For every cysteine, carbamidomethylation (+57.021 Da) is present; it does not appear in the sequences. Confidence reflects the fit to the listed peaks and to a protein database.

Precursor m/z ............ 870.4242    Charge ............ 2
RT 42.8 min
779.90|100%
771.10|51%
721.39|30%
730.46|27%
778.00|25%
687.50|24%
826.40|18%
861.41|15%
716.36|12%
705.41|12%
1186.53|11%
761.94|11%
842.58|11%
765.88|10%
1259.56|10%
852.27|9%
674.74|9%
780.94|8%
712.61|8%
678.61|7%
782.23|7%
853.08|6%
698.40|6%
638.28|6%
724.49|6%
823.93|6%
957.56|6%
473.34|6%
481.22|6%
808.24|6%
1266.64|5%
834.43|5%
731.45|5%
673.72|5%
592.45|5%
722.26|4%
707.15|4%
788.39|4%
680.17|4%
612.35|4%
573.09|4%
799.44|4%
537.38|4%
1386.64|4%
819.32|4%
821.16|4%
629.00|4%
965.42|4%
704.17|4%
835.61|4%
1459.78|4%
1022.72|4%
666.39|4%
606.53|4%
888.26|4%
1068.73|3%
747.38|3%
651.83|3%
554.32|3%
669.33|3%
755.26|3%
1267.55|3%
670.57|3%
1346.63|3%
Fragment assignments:
779.90 → b15 2+
771.10 → b15-H2O 2+
721.39 → b14-H2O 2+
730.46 → b14 2+
778.00 → y14 2+
861.41 → precursor-H2O 2+
1186.53 → y10
1259.56 → b12
957.56 → b9
481.22 → y4
537.38 → b6-NH3
1386.64 → y12
1459.78 → b14
554.32 → b6
1346.63 → b13
Matches:
1. GQPASISCRSSQSLVY [firm, 99%]
Modified residues: only the fixed ones; Calculated mass: 1738.8308 Da; Precursor error: +1.7 ppm; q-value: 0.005; Residues the ladder does not order: G1-Q2, P3-A4, S5-I6, S7-R9, S10-Q12

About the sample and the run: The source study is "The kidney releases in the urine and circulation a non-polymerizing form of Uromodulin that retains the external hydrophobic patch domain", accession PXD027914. The sample was sourced from Homo sapiens. Sample details: method: Orbitrap Fusion Lumos, chymotrypsin digest, CID. For digestion, chymotrypsin was used. Precursors were fragmented using CID. Fragment tolerance: 0.5 m/z.